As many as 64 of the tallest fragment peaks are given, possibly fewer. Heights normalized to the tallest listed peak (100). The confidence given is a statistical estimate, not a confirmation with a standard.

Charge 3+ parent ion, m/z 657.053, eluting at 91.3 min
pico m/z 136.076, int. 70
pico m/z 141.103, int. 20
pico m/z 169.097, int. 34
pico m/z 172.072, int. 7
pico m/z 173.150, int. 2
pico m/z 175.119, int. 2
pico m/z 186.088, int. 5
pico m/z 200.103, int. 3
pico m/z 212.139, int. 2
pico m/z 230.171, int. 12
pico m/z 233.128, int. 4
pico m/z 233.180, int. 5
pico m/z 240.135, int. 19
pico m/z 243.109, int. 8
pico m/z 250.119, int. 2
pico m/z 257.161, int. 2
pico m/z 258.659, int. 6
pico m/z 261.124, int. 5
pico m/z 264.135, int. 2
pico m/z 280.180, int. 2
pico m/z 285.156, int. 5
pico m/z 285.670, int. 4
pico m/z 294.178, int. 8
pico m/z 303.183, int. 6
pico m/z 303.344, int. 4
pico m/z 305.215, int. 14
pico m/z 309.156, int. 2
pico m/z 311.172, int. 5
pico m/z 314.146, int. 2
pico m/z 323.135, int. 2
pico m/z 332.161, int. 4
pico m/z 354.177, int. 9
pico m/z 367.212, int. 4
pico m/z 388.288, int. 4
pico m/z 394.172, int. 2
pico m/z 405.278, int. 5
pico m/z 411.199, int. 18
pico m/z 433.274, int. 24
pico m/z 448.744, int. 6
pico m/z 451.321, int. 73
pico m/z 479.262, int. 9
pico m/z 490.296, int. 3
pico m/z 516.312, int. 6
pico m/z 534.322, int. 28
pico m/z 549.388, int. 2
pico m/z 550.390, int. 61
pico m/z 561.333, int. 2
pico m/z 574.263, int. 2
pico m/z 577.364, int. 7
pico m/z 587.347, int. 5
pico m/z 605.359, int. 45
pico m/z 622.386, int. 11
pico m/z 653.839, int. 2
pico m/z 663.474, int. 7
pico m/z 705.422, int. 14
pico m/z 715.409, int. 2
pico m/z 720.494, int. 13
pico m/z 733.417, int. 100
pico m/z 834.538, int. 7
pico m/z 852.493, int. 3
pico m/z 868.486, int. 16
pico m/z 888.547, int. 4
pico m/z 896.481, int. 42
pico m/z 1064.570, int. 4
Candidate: [TMTpro]-QTAQYPAANGLVK[TMTpro]
Probability: 99%
Elemental formula: C76[13C]14H147N19[15N]4O25
Intensity explained: 86%
Cleavages seen: 11 of 12
Protein: Complement C1q subcomponent subunit C (C1qc, P31722)
Residues: 127-139
Species: Rattus norvegicus
Ion assignments:
pico m/z 136.076, int. 70 = imm Y
pico m/z 141.103, int. 20 = internal PA-CO
pico m/z 169.097, int. 34 = internal PA
pico m/z 172.072, int. 7 = internal NG
pico m/z 173.150, int. 2 = unassigned
pico m/z 175.119, int. 2 = unassigned
pico m/z 186.088, int. 5 = internal AN
pico m/z 200.103, int. 3 = internal AQ
pico m/z 212.139, int. 2 = unassigned
pico m/z 230.171, int. 12 = unassigned
pico m/z 233.128, int. 4 = internal YP-CO
pico m/z 233.180, int. 5 = unassigned
pico m/z 240.135, int. 19 = internal PAA
pico m/z 243.109, int. 8 = internal ANG
pico m/z 250.119, int. 2 = unassigned
pico m/z 257.161, int. 2 = unassigned
pico m/z 258.659, int. 6 = unassigned
pico m/z 261.124, int. 5 = internal YP
pico m/z 264.135, int. 2 = unassigned
pico m/z 280.180, int. 2 = unassigned
pico m/z 285.156, int. 5 = internal NGL
pico m/z 285.670, int. 4 = unassigned
pico m/z 294.178, int. 8 = unassigned
pico m/z 303.183, int. 6 = unassigned
pico m/z 303.344, int. 4 = unassigned
pico m/z 305.215, int. 14 = intact tag
pico m/z 309.156, int. 2 = unassigned
pico m/z 311.172, int. 5 = unassigned
pico m/z 314.146, int. 2 = internal AANG
pico m/z 323.135, int. 2 = unassigned
pico m/z 332.161, int. 4 = internal YPA
pico m/z 354.177, int. 9 = internal PAAN
pico m/z 367.212, int. 4 = unassigned
pico m/z 388.288, int. 4 = unassigned
pico m/z 394.172, int. 2 = unassigned
pico m/z 405.278, int. 5 = a1
pico m/z 411.199, int. 18 = internal PAANG
pico m/z 433.274, int. 24 = b1
pico m/z 448.744, int. 6 = unassigned
pico m/z 451.321, int. 73 = y1
pico m/z 479.262, int. 9 = unassigned
pico m/z 490.296, int. 3 = unassigned
pico m/z 516.312, int. 6 = b2-H2O
pico m/z 534.322, int. 28 = b2
pico m/z 549.388, int. 2 = unassigned
pico m/z 550.390, int. 61 = y2
pico m/z 561.333, int. 2 = unassigned
pico m/z 574.263, int. 2 = unassigned
pico m/z 577.364, int. 7 = a3
pico m/z 587.347, int. 5 = b3-H2O
pico m/z 605.359, int. 45 = b3
pico m/z 622.386, int. 11 = unassigned
pico m/z 653.839, int. 2 = unassigned
pico m/z 663.474, int. 7 = y3
pico m/z 705.422, int. 14 = a4
pico m/z 715.409, int. 2 = b4-H2O
pico m/z 720.494, int. 13 = y4
pico m/z 733.417, int. 100 = b4
pico m/z 834.538, int. 7 = y5
pico m/z 852.493, int. 3 = unassigned
pico m/z 868.486, int. 16 = a5
pico m/z 888.547, int. 4 = y6-NH3
pico m/z 896.481, int. 42 = b5
pico m/z 1064.570, int. 4 = b7

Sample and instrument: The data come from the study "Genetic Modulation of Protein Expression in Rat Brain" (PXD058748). The biological source of the sample is Rattus norvegicus. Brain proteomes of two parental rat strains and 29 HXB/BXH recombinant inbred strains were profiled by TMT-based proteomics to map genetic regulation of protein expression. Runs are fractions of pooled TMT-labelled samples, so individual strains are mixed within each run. Proteolysis: trypsin. Spectra were acquired by HCD fragmentation; the instrument was Orbitrap Fusion.